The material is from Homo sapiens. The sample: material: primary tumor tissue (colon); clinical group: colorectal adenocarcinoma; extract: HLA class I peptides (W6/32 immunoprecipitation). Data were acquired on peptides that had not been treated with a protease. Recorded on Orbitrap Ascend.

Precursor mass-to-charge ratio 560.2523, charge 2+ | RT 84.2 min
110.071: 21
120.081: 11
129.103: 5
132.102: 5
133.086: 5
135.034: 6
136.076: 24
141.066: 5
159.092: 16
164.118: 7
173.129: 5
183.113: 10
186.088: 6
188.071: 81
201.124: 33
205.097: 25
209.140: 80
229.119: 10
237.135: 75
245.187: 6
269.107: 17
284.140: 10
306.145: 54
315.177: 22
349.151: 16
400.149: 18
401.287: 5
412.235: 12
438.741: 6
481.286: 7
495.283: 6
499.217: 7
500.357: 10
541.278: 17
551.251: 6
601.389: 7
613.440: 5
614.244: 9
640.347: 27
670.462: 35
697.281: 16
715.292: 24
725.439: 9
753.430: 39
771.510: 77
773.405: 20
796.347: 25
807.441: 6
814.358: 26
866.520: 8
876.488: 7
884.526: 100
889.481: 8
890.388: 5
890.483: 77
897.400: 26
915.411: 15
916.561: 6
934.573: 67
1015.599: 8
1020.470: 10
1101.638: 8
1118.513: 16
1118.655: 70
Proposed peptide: MHMVDTVTW
Match probability: 99%
PTMs: none
Chemical formula: C49H74N12O14S2
Calculated monoisotopic mass: 1118.4889 Da
Precursor error: +1.0 ppm
Backbone bonds with an ion: 7 of 8
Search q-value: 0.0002
Species: Homo sapiens
Neutral mass: 1118.490 Da
Order not fixed by the main ion series: M1-H2
Annotation:
110.071: 21 H immonium
120.081: 11 unknown
129.103: 5 unknown
132.102: 5 unknown
133.086: 5 unknown
135.034: 6 unknown
136.076: 24 unknown
141.066: 5 unknown
159.092: 16 W immonium
164.118: 7 unknown
173.129: 5 unknown
183.113: 10 unknown
186.088: 6 unknown
188.071: 81 unknown
201.124: 33 unknown
205.097: 25 y_1
209.140: 80 unknown
229.119: 10 unknown
237.135: 75 unknown
245.187: 6 unknown
269.107: 17 b_2
284.140: 10 unknown
306.145: 54 y_2
315.177: 22 unknown
349.151: 16 unknown
400.149: 18 b_3
401.287: 5 unknown
412.235: 12 unknown
438.741: 6 unknown
481.286: 7 unknown
495.283: 6 unknown
499.217: 7 b_4
500.357: 10 unknown
541.278: 17 unknown
551.251: 6 precursor-H2O^2
601.389: 7 unknown
613.440: 5 unknown
614.244: 9 b_5
640.347: 27 unknown
670.462: 35 unknown
697.281: 16 b_6-H2O
715.292: 24 b_6
725.439: 9 unknown
753.430: 39 unknown
771.510: 77 unknown
773.405: 20 unknown
796.347: 25 b_7-H2O
807.441: 6 unknown
814.358: 26 b_7
866.520: 8 unknown
876.488: 7 unknown
884.526: 100 unknown
889.481: 8 unknown
890.388: 5 unknown
890.483: 77 unknown
897.400: 26 b_8-H2O
915.411: 15 b_8
916.561: 6 unknown
934.573: 67 unknown
1015.599: 8 unknown
1020.470: 10 unknown
1101.638: 8 unknown
1118.513: 16 unknown
1118.655: 70 unknown